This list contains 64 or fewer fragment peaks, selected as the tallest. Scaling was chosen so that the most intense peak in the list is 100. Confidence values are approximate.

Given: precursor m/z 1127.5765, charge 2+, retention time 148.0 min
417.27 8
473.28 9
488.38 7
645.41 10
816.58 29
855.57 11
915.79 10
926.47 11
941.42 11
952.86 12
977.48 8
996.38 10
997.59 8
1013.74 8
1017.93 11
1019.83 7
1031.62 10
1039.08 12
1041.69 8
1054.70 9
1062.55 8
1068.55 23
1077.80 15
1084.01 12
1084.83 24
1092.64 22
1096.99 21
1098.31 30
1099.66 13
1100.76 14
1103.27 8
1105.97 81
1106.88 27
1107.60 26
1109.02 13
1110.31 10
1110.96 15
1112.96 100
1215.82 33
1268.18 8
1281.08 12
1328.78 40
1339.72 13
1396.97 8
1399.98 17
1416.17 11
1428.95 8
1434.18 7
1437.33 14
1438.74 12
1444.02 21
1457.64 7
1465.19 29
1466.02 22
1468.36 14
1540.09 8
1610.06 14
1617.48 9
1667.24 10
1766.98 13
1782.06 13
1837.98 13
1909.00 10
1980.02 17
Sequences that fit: {"(+43.01)-GC(+57.02)IVDGPLALDNAVSQIAAAQK": 0.90}
PTMs: carbamylation on the N-terminus and carbamidomethylation on C2 | Elemental formula: C95H160N28O33S | Calculated monoisotopic mass: 2253.1423 Da | Precursor error: -1.7 ppm | Explained intensity: 32% | Protein match: Probable phosphate butyryltransferase (yqiS, P54530) | Observed mass: 2253.138 Da | Residues the ladder does not order: C2-I3, P7-L8, N12-A13, S15-I17, Q21-K22
Annotated peaks:
mz,ion
417.27,y4
488.38,y5
816.58,y8
915.79,y9
1100.76,y11
1215.82,y12
1328.78,y13
1399.98,y14
1610.06,y16
1667.24,y17
1782.06,y18
941.42,y19^2
1077.80,y21^2
473.28,b4
645.41,b6
855.57,b8
926.47,b9
1339.72,b13
1438.74,b14
1766.98,b17
1837.98,b18
1909.00,b19
1980.02,b20

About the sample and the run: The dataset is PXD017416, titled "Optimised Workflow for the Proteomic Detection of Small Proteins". Species sampled: Bacillus subtilis subsp. subtilis str. 168. Recorded for this sample: strain: 168 trp+; material: cells; extract: Lys-C digest; method: LTQ Orbitrap Elite, CID. Ions fragmented via CID. Expect fragment mass errors of up to 0.5 m/z.